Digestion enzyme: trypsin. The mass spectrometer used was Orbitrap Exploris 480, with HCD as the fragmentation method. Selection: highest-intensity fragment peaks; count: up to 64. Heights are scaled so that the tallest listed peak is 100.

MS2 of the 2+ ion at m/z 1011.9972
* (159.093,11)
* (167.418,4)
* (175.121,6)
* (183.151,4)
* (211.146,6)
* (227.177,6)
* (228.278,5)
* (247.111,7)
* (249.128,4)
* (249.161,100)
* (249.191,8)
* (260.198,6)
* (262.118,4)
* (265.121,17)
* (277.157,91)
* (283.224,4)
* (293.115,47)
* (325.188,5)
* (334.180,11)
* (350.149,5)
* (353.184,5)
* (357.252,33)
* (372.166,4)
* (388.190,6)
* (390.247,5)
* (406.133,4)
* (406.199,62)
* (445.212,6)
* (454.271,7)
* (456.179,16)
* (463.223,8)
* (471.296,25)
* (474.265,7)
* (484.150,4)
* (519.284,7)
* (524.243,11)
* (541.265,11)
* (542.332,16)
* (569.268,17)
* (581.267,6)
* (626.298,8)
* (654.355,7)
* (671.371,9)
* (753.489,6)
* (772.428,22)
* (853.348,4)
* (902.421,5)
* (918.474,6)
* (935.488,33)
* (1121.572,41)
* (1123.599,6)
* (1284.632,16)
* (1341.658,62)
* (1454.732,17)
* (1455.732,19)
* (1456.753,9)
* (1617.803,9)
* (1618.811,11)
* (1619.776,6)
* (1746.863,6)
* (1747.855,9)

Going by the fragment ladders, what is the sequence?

Precursor m/z 1011.9972 at 2+ works out to 2021.980 Da neutral mass.

y ladder, starting at 19.018 for water plus a proton, read from the C-terminus:
y2 260.198: +241.180 = a mass that would fit K + L/I
y3 357.252: +97.054 = P
y4 471.296: +114.044 = N
y5 542.332: +71.036 = A
y6 671.371: +129.039 = E
y7 772.428: +101.057 = T
y8 935.488: +163.060 = Y
y9 1121.572: +186.084 = W
y10 1284.632: +163.060 = Y
y11 1341.658: +57.026 = G
y12 1454.732: +113.074 = L/I
y13 1617.803: +163.071 = Y
y14 1746.863: +129.060 = E
From: last y ion; to: whole peptide (MH+); difference: 276.12 = a mass that would fit E + F

b ions in order from the N-terminus, measured from a proton (1.007):
b2 277.157: +276.150 = a mass that would fit L/I + Y
b3 406.199: +129.042 = E
b4 569.268: +163.069 = Y

The steps fix [276.150]EYLGYWYTEANP[241.180], where a mass stands for residues that they leave open. Mass does not tell L from I, so L stands for either.

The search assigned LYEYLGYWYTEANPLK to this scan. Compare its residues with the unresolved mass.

- LY: calculated 276.147, observed 276.150
- LK: calculated 241.179, observed 241.180
Whole peptide: calculated 2021.977 Da, measured 2021.980.

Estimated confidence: almost certain
Marked peaks:
mz,ion
159.093,immonium W
183.151,PL-28 internal
211.146,PL internal
247.111,YT-18 internal
249.161,a2
260.198,y2
265.121,YT internal
277.157,b2
293.115,YE internal
325.188,NPL internal
334.180,YLG internal
357.252,y3
388.190,b3-18
406.199,b3
454.271,y4-17
456.179,YEY internal
463.223,EYLG internal
471.296,y4
541.265,a4
542.332,y5
569.268,b4
654.355,y6-17
671.371,y6
772.428,y7
918.474,y8-17
935.488,y8
1121.572,y9
1284.632,y10
1341.658,y11
1454.732,y12
1455.732,y12 isotope
1617.803,y13
1618.811,y13 isotope
1746.863,y14
1747.855,y14 isotope